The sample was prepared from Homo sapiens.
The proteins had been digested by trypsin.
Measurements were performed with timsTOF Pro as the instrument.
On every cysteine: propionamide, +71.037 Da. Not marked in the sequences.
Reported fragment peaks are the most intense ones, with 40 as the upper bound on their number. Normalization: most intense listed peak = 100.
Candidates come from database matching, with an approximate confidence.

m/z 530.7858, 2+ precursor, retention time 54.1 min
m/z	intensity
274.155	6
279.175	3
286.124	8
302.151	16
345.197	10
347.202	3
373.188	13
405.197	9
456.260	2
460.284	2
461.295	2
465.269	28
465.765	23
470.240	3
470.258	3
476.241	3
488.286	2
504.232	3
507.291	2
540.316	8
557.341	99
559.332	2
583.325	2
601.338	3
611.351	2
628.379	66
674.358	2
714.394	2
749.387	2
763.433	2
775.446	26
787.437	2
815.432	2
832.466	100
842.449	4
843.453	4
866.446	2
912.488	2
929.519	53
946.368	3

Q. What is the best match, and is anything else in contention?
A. MPGFAPLTAR
ID confidence: 0.99

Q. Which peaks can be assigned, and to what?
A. y3 at 347.202; y4 at 460.284; y5 at 557.341; y5 2+ at 279.175; y6 at 628.379; y7 at 775.446; y8 at 832.466; y9 at 929.519; y9 2+ at 465.269; b3 at 286.124; b5 at 504.232; y5-NH3 at 540.316; y6-NH3 at 611.351; y8-NH3 at 815.432; y9-NH3 at 912.488; y9-H2O 2+ at 456.260; PGF internal at 302.151; PGFA internal at 373.188; PGFAP internal at 470.240; PGFAPL internal at 583.325

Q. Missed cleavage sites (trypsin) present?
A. No, none.